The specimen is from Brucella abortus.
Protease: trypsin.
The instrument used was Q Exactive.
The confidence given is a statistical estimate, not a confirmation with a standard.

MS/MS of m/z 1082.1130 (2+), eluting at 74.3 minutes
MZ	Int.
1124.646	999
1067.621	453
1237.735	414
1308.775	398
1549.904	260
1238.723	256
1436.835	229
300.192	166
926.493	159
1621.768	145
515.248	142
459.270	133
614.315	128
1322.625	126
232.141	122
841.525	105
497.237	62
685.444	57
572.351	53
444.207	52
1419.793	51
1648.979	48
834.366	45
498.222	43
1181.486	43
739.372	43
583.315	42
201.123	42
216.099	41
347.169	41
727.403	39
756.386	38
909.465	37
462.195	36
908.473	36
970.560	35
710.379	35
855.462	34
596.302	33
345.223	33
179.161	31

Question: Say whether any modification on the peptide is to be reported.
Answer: Nope.

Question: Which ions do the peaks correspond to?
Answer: 216.099 = int(NT) | 232.141 = y(2) | 345.223 = y(3) | 444.207 = int(VNTE) | 459.270 = y(4) | 497.237 = b(5)-H2O | 498.222 = b(5)-NH3 | 515.248 = b(5) | 572.351 = y(5) | 596.302 = b(6)-H2O | 614.315 = b(6) | 685.444 = y(6) | 710.379 = b(7)-NH3 | 727.403 = b(7) | 841.525 = y(8) | 855.462 = b(8) | 908.473 = b(9)-H2O | 909.465 = b(9)-NH3 | 926.493 = b(9) | 970.560 = y(9) | 1067.621 = y(10) | 1124.646 = y(11) | 1237.735 = y(12) | 1308.775 = y(13) | 1419.793 = y(14)-NH3 | 1436.835 = y(14) | 1549.904 = y(15) | 1648.979 = y(16)

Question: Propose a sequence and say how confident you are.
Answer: {"AVNTEVLQALGPEGVLINIGR": 0.99}

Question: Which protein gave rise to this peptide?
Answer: D-isomer specific 2-hydroxyacid dehydrogenase family protein (BruAb2_0251, Q579J7), residues 213 to 233.